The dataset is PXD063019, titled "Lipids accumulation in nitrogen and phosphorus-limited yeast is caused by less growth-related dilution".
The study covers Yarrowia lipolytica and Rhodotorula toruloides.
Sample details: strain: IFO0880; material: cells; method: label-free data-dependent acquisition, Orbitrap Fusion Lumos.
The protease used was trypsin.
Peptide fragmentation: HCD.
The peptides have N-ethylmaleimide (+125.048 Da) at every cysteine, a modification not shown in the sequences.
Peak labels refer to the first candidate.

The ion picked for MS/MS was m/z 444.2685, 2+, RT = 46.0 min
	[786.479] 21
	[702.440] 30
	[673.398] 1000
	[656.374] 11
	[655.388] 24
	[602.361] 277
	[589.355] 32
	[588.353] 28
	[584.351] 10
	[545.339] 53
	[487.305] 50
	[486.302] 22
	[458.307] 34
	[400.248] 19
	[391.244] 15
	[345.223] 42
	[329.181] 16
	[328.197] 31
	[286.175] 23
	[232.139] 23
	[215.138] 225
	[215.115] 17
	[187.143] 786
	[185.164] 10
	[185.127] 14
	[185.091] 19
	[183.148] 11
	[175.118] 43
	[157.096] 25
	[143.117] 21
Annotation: 175.118 -> y1 | 185.127 -> internal LA | 187.143 -> a2 | 215.115 -> y2-NH3 | 215.138 -> b2 | 232.139 -> y2 | 286.175 -> b3 | 328.197 -> y3-NH3 | 329.181 -> internal LAGS | 345.223 -> y3 | 458.307 -> y4 | 545.339 -> y5 | 584.351 -> y6-H2O | 602.361 -> y6 | 655.388 -> y7-H2O | 656.374 -> y7-NH3 | 673.398 -> y7 | 786.479 -> y8
Putative peptide: TLAGSIIGR - confident
Elemental formula: C38H70N12O12; Theoretical neutral mass: 886.5236 Da; Mass error: -1.3 ppm; Intensity explained: 90%; Backbone bonds with an ion: 8 of 8; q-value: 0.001; Order not fixed by the main ion series: none